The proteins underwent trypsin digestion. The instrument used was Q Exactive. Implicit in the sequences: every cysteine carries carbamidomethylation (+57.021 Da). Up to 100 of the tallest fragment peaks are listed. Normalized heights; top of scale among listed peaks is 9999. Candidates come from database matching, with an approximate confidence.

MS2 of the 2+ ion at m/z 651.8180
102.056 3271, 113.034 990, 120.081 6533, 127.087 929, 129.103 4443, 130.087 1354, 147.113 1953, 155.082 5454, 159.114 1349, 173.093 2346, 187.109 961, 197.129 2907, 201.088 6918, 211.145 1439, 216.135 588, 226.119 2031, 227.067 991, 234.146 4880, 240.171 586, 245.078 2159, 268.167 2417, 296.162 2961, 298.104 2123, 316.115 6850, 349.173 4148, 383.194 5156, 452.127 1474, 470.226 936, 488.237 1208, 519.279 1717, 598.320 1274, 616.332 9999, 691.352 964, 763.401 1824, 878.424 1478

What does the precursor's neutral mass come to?
M = (m/z − 1.00728) × 2 = 1301.621 Da.

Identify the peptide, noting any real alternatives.
  [Gln->pyro-Glu]-QIAEDFPGIDSK [99%]

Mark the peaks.
102.056 → Imm-E
120.081 → Imm-F
127.087 → int PG-CO
129.103 → y1-H2O
130.087 → y1-NH3
147.113 → y1
155.082 → int PG
173.093 → int AE-CO
197.129 → a2
201.088 → int AE
216.135 → y2-H2O
227.067 → int ED-H2O
234.146 → y2
245.078 → int ED
268.167 → a3
296.162 → b3
298.104 → int AED-H2O
316.115 → int AED
349.173 → y3
383.194 → int PGID
470.226 → int PGIDS
519.279 → y5
598.320 → y6-H2O
616.332 → y6
763.401 → y7
878.424 → y8

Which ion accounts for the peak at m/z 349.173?
Identity of m/z 349.173: y3 - the last 3 residues (DSK), charge 1+.